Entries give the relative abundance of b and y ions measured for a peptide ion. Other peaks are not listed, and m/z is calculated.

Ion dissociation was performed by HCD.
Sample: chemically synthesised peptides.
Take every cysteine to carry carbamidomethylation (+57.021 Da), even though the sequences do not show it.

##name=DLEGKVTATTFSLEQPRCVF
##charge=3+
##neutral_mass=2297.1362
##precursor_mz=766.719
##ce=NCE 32
        Mass    intensity          Ion
     166.086           47           y1
     229.118           39           b2
     265.155            5           y2
     358.161           10           b3
     543.277            5           b5
     625.817            6      b12(2+)
     642.346           17           b6
     678.339          100           y5
     743.393           12           b7
     806.398           39           y6
     814.430           13           b8
     915.478           13           b9
     935.440           48           y7
    1016.526           11          b10
    1017.502           15      b18(2+)
    1048.524           17           y8
    1067.036            6      b19(2+)
    1135.556           17           y9
    1282.625            6          y10

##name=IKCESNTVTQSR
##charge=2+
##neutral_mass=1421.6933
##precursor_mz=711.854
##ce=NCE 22
        Mass    intensity          Ion
     175.119            5           y1
     242.186           57           b2
     262.151           11           y2
     402.217           16           b3
     491.257           30           y4
     531.260           12           b4
     590.326            6           y5
     591.264           22      y10(2+)
     655.312           40      y11(2+)
     691.373           10           y6
     805.416           12           y7
     892.448           27           y8
     932.451           15           b8
    1021.491           30           y9
    1161.557           11          b10
    1181.521          100          y10
    1248.589            4          b11

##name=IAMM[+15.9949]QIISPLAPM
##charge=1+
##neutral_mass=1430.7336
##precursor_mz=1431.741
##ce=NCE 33
        Mass    intensity          Ion
     185.128           13           b2
     247.111           39           y2
     316.169           13           b3
     318.148           13           y3
     463.204           30           b4
     528.285           13           y5
     591.263          100           b5
     704.347           50           b6
     817.431           10           b7
    1001.516           11           b9

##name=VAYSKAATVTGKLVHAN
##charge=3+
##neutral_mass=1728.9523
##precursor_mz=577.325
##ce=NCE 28
        Mass    intensity          Ion
     133.061           34           y1
     171.113           74           b2
     204.098           22           y2
     334.176           12           b3
     341.157           29           y3
     369.716           12       y7(2+)
     396.716            6       b8(2+)
     420.240           29       y8(2+)
     421.208           12           b4
     440.225           12           y4
     446.250            5       b9(2+)
     469.775            6       y9(2+)
     496.774            6      b10(2+)
     553.309           20           y5
     555.817            8      y11(2+)
     591.336           25      y12(2+)
     620.340           10           b6
     645.874           10      b13(2+)
     655.383           24      y13(2+)
     681.404            9           y6
     691.377           10           b7
     695.409           12      b14(2+)
     698.899           59      y14(2+)
     738.426           26           y7
     763.938           35      b15(2+)
     780.431          100      y15(2+)
     792.425           23           b8
     799.457           10      b16(2+)
     815.949           44      y16(2+)
     839.473           33           y8
     891.493           13           b9
     938.542            7           y9

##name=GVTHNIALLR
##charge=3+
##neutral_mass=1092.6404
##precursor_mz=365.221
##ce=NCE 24
        Mass    intensity          Ion
     144.605            1       y2(2+)
     157.097           18           b2
     175.119           22           y1
     201.147            3       y3(2+)
     236.666            1       y4(2+)
     255.127            1       b5(2+)
     258.145            1           b3
     288.203           30           y2
     293.208            1       y5(2+)
     311.669            2       b6(2+)
     347.188            1       b7(2+)
     395.204            2           b4
     401.287           99           y3
     418.759           32       y7(2+)
     460.272            6       b9(2+)
     469.283          100       y8(2+)
     472.324           64           y4
     509.247           19           b5
     518.817            1       y9(2+)
     585.408           17           y5
     622.331           18           b6
     693.368            6           b7
     699.451           68           y6
     806.452            1           b8
     836.510            1           y7

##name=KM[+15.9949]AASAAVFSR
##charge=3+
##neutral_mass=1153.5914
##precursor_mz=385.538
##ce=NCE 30
        Mass    intensity          Ion
     175.119           28           y1
     205.113            4       y3(2+)
     254.648            3       y4(2+)
     262.151           21           y2
     347.175            4           b3
     409.219          100           y3
     418.212            5           b4
     505.244            7           b5
     508.288           46           y4
     576.281           29           b6
     579.325           17           y5
     647.318           20           b7
     650.362            1           y6

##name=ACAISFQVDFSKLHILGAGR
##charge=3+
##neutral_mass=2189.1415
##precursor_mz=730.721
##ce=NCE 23
        Mass    intensity          Ion
     175.119            9           y1
     232.075           55           b2
     303.112           79           b3
     360.199            8           y4
     416.196           29           b4
     473.283            6           y5
     599.856            8      y11(2+)
     657.370           19      y12(2+)
     706.904           15      y13(2+)
     770.933           19      y14(2+)
     802.898            8      b14(2+)
     844.468           38      y15(2+)
     859.440           10      b15(2+)
     887.984          100      y16(2+)
     915.982           13      b16(2+)
     944.526           58      y17(2+)
     980.044           77      y18(2+)

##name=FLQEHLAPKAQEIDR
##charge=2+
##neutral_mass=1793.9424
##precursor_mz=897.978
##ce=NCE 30
        Mass    intensity          Ion
     175.119           24           y1
     261.160            3           b2
     389.218           12           b3
     403.230            5           y3
     639.352           31      y11(2+)
     655.320           27           b5
     660.331            4           y5
     703.873           13      y12(2+)
     767.902           23      y13(2+)
     768.404           46           b6
     824.444            6      y14(2+)
     839.441           49           b7
     956.516          100           y8
    1027.553           82           y9
    1140.637           40          y10
    1277.696           23          y11

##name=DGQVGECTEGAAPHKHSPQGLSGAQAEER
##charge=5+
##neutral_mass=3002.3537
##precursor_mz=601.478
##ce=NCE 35
        Mass    intensity          Ion
     173.056           22           b2
     175.119           20           y1
     252.624            5       y4(2+)
     301.114           76           b3
     304.162           42           y2
     316.654            4       y5(2+)
     352.172            2       y6(2+)
     400.183           15           b4
     424.199            4       y8(2+)
     433.204           42           y3
     457.204            3           b5
     504.241          100           y4
     509.252            2      y10(2+)
     513.228            2      b15(3+)
     573.281            2      y11(2+)
     586.247            4           b6
     610.306            4      y17(3+)
     621.807            7      y12(2+)
     632.300           29           y5
     676.672            5      y20(3+)
     703.337            5           y6
     719.686            3      y21(3+)
     753.368            6      y22(3+)
     760.358           15           y7
     806.712            3      y23(3+)
     847.390           18           y8
     914.956            8      y17(2+)
     950.475            2      y18(2+)
     960.474            2           y9
    1017.496            7          y10
    1242.607            3          y12

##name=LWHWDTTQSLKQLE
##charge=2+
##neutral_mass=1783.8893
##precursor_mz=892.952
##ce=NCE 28
        Mass    intensity          Ion
     148.060           16           y1
     261.145            5           y2
     300.171            6           b2
     389.203           11           y3
     437.230           74           b3
     517.298           22           y4
     623.309           17           b4
     698.854            8      b11(2+)
     717.414           14           y6
     738.336           14           b5
     743.370          100      y12(2+)
     762.883           60      b12(2+)
     819.425           60      b13(2+)
     836.410           20      y13(2+)
     839.383            8           b6
     946.520            6           y8
    1047.568            7           y9
    1068.490           14           b8
    1155.522           13           b9
    1162.595           21          y10
    1268.606           22          b10
    1348.674           28          y11
    1396.701           15          b11
    1485.733            8          y12